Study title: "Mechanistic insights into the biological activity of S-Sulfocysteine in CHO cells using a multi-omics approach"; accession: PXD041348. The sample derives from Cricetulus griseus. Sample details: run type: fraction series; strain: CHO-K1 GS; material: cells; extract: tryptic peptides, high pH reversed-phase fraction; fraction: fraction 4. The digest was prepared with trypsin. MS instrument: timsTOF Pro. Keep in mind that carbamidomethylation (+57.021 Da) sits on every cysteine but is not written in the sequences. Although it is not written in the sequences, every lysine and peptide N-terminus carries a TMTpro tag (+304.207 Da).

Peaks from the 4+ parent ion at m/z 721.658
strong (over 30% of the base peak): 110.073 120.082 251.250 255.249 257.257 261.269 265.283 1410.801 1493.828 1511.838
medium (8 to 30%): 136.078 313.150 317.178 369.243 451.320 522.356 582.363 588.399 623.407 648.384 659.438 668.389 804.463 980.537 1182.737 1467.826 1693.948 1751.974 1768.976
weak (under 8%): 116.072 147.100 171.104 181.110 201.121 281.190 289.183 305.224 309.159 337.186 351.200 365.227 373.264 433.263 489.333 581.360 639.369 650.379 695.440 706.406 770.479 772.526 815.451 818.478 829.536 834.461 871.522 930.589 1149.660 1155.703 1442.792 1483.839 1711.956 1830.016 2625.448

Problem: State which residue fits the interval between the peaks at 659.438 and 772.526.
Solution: Difference 113.088, in line with leucine or isoleucine (L/I) (residue mass 113.084).

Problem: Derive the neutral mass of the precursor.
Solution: From (m/z − 1.00728) × 4 we get 2882.603 Da.

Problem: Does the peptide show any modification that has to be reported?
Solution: None to report.

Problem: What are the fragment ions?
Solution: {"y1+": 451.320, "y2+": 522.356, "y3+": 623.407, "y4+": 770.479, "y5+": 871.522, "b2+": 489.333, "b3+": 588.399, "b4+": 659.438, "b5+": 772.526, "b6+": 829.536, "b7+": 930.589, "b10++": 648.384, "b11+": 1410.801, "b12+": 1511.838, "b14+": 1711.956, "b15+": 1768.976, "b10-H2O++": 639.369, "b12-H2O+": 1493.828, "b14-H2O+": 1693.948, "a12+": 1483.839, "imm H": 110.073, "imm F": 120.082}

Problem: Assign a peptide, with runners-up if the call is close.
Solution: ALVAIGTHDLDTLSGPFTFTAK
Conf.: 0.99

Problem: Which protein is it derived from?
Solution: Phenylalanine--tRNA ligase beta subunit (Farsb, A0A9J7F7M2), residues 155 to 176.